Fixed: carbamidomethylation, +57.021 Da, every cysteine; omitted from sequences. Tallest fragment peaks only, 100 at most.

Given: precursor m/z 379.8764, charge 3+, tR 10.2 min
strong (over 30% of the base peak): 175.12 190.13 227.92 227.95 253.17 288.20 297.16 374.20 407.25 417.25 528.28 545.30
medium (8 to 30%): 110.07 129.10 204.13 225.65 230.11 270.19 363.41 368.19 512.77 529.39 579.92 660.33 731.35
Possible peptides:
#1 LRHADQEIR: 99%
Elemental formula: C47H80N18O15 | Mass error: +2.0 ppm | Intensity explained: 63% | Backbone bonds with an ion: 8 of 8 | Order not fixed by the main ion series: none
Annotation: 175.12 y1+ | 288.20 y2+ | 417.25 y3+ | 545.30 y4+ | 660.33 y5+ | 512.77 y8++ | 270.19 b2+ | 407.25 b3+ | 204.13 b3++ | 297.16 b5++ | 528.28 y4-NH3+ | 253.17 b2-NH3+ | 374.20 precursor-NH3+++ | 110.07 imm. H

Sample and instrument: Species listed for the study: Mus musculus and Heterocephalus glaber. The sample: extract: in-gel tryptic digest. Protease used: trypsin. How were the spectra acquired? On Orbitrap Exploris 480, using HCD.